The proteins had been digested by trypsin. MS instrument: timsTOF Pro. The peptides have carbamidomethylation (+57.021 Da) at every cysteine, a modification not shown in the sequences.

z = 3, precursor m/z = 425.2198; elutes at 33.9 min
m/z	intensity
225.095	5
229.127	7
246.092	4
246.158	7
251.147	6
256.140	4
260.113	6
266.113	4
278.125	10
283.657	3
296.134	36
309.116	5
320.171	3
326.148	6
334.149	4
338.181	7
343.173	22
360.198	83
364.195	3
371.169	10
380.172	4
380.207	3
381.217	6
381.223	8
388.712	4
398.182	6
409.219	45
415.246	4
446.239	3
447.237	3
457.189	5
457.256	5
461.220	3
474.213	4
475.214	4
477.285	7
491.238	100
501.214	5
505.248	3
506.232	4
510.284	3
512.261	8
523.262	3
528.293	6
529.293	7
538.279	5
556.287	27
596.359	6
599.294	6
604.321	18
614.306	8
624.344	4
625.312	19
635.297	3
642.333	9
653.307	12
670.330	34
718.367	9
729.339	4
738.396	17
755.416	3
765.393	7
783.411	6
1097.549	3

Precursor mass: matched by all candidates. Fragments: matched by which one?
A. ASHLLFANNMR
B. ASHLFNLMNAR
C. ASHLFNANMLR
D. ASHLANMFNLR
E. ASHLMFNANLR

B fits best. Series b and y, matched ions: 2 for A, 10 for B, 6 for C, 2 for D and 2 for E.

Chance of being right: 99%
Annotated peaks: y2 at 246.158, y3 at 360.198, y4 at 491.238, y5 at 604.321, y6 at 718.367, b3 at 296.134, b4 at 409.219, b5 at 556.287, b6 at 670.330, b7 at 783.411, y2-NH3 at 229.127, y3-NH3 at 343.173, y4-NH3 at 474.213, b3-H2O at 278.125, b5-H2O at 538.279, b6-NH3 at 653.307, a4 at 381.223, a5 at 528.293, a6 at 642.333, a7 at 755.416, int. MN at 246.092, int. SHL-H2O at 320.171, int. SHL at 338.181, int. HLFN at 512.261